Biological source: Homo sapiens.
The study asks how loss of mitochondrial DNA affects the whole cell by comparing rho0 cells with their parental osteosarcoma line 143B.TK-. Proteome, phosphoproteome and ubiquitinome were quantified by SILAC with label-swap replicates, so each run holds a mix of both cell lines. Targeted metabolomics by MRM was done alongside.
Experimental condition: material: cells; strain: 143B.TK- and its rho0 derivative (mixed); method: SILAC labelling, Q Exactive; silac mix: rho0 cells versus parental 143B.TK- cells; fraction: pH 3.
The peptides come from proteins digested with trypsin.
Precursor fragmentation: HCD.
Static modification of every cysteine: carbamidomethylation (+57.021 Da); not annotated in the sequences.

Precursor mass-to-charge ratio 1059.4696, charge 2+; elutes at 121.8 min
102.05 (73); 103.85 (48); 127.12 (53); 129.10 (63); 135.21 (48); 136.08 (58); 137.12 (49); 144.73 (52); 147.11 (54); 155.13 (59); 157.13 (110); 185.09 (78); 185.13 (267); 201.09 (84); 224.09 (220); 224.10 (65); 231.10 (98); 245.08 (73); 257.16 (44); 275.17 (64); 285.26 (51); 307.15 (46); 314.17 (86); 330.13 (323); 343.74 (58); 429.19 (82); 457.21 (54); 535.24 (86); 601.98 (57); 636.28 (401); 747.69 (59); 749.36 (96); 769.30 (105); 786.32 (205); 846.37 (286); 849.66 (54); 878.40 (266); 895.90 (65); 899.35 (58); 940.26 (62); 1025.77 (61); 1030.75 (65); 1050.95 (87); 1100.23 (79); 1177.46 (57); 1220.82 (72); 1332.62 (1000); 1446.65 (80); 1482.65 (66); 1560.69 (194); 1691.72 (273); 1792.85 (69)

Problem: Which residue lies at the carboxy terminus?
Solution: Lysine, symbol K.

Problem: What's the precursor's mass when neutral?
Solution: 2116.925 Da = 2 × (m/z − 1.00728).

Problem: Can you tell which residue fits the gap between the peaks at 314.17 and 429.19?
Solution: Spacing 115.02 -> aspartate (D), residue mass 115.03.

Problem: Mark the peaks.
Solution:
  147.11 y1 +K
  535.24 y5
  636.28 y6 +T
  749.36 y7 +I
  878.40 y8 +E
  1332.62 y12
  1446.65 y13 +N
  1560.69 y15 +GG
  185.13 b2 +AI
  314.17 b3 +E
  429.19 b4 +D
  786.32 b8
  1482.65 b14
  129.10 y1-H2O
  769.30 b8-NH3
  157.13 a2
  1050.95 prec-NH3(2+)
  245.08 ED internal
  102.05 Imm-E

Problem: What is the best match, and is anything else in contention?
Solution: {"AIEDEGGNPDEIEITSEGN(deam)K": "firm"}

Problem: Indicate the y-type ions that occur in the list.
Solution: y1, y5, y6, y7, y8, y12, y13 and y15.

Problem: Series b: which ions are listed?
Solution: b2, b3, b4, b8 and b14.

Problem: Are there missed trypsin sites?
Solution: Count: 0.

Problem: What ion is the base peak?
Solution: What appears at m/z 1332.62 is y12, namely the last 12 residues (PDEIEITSEGNK), charge 1+.